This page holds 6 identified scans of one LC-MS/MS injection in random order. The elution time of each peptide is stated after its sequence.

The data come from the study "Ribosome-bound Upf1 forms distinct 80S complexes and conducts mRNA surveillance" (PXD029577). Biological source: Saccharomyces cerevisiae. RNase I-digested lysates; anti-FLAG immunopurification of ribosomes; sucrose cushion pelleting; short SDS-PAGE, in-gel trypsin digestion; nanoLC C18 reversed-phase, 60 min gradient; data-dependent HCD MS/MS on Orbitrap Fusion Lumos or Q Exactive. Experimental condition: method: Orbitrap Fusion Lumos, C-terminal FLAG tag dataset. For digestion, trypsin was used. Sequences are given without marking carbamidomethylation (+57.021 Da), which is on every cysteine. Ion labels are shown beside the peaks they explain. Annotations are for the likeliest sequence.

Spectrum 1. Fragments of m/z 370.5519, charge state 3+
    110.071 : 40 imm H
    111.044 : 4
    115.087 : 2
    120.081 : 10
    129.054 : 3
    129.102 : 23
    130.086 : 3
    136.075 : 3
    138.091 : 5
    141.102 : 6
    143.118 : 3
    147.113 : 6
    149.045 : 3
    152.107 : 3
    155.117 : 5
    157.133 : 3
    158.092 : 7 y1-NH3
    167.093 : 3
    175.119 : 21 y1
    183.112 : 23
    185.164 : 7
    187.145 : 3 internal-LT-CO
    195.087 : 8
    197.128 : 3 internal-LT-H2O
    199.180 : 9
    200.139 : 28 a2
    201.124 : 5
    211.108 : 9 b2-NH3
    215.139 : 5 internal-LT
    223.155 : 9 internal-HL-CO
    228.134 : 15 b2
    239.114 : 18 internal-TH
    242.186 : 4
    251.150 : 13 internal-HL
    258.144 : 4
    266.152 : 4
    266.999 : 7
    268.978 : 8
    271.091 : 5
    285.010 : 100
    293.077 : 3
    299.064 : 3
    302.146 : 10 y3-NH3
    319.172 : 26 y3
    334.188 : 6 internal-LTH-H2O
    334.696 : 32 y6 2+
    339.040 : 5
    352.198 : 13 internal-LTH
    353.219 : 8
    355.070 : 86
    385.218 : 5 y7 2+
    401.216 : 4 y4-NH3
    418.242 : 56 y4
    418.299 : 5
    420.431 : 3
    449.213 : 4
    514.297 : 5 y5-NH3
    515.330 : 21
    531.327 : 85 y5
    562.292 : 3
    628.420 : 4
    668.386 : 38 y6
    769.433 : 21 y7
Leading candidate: LNLTHLVGSR (prob. 99%)
RT: 32.4 min

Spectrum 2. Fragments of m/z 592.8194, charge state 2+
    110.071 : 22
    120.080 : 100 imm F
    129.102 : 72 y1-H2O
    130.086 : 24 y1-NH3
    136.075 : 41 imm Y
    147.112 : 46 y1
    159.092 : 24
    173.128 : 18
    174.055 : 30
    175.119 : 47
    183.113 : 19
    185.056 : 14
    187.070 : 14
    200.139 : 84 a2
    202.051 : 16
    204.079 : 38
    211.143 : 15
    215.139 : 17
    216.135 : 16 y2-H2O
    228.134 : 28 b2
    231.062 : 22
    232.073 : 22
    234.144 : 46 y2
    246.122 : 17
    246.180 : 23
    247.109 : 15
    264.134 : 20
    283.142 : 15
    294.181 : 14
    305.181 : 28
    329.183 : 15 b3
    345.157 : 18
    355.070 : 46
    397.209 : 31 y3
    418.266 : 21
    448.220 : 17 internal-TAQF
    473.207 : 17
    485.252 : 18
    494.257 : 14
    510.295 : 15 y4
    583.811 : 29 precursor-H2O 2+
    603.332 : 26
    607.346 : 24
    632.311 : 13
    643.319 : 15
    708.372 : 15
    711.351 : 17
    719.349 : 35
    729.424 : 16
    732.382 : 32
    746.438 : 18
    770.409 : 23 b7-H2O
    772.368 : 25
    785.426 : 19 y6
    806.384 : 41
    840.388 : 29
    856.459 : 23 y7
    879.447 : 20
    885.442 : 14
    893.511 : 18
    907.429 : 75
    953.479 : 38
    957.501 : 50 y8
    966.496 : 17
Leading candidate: NLTAQFIYSK (prob. 99%)
RT: 36.4 min

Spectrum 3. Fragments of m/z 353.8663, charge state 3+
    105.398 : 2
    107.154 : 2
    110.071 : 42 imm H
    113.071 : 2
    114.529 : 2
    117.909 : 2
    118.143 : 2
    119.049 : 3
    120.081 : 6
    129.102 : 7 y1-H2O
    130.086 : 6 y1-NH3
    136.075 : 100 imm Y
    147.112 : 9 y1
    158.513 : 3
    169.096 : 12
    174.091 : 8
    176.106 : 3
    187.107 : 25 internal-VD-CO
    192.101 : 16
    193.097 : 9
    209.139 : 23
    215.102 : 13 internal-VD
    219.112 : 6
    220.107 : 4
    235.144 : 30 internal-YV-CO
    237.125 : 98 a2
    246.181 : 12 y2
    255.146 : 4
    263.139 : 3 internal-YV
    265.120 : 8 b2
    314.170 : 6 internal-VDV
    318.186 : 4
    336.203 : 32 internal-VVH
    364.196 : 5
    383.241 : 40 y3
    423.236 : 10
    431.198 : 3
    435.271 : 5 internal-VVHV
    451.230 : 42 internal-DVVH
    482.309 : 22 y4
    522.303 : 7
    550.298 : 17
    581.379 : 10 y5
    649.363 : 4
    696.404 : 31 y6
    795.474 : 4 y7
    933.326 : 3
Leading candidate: TYVDVVHVK (prob. 99%)
RT: 25.5 min

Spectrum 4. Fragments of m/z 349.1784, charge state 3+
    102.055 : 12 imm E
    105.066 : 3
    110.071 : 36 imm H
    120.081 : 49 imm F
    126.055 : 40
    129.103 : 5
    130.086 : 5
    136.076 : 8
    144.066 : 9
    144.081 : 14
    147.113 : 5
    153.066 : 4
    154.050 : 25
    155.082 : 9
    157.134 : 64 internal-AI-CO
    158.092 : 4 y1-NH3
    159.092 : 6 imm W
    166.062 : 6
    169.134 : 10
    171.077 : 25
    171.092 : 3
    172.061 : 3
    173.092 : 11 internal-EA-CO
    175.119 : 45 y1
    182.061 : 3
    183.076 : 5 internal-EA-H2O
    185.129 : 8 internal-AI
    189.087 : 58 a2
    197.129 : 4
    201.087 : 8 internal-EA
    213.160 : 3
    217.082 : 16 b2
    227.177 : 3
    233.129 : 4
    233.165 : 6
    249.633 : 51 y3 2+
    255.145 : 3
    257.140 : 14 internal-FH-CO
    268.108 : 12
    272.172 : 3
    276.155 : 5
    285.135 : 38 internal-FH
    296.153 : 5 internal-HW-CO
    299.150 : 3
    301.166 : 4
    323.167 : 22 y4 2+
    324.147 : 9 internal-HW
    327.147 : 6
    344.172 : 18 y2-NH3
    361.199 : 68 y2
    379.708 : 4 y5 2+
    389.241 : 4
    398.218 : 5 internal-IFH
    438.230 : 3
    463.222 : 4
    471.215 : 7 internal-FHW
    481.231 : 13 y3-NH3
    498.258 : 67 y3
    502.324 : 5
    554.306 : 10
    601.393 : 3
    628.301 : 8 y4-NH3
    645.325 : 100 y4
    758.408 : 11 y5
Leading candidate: SEAIFHWR (prob. 99%)
RT: 34.2 min

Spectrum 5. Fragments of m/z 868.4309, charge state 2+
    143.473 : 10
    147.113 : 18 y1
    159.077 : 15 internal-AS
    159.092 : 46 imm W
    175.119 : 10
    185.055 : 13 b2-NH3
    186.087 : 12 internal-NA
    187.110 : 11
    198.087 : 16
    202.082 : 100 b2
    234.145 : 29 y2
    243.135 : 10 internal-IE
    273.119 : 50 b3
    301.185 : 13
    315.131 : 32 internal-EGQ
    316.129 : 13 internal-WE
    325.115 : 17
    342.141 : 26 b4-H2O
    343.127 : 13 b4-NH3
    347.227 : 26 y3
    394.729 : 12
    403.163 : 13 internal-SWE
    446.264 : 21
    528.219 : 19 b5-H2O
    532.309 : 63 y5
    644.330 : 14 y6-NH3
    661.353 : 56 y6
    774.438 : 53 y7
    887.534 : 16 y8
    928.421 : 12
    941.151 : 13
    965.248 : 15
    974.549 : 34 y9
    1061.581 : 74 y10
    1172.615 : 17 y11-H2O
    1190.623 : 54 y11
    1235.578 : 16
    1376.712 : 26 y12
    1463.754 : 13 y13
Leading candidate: SNASWESSIIEGQLSK (prob. 99%)
RT: 42.5 min

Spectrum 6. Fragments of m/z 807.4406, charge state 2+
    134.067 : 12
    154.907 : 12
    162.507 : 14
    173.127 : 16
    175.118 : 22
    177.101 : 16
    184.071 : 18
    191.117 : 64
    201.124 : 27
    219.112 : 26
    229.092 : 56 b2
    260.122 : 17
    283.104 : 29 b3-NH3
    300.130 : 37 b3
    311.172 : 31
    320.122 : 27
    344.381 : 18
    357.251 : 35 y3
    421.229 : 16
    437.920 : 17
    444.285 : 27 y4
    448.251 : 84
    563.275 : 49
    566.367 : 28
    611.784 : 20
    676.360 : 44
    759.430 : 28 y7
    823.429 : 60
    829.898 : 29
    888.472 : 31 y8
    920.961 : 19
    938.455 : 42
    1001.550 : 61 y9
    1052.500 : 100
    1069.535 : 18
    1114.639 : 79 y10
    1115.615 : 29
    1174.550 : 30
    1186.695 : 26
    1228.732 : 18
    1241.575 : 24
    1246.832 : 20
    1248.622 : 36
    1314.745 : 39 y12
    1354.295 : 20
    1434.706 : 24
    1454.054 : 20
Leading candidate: NNASIILESLDSPLK (prob. 99%)
RT: 49.6 min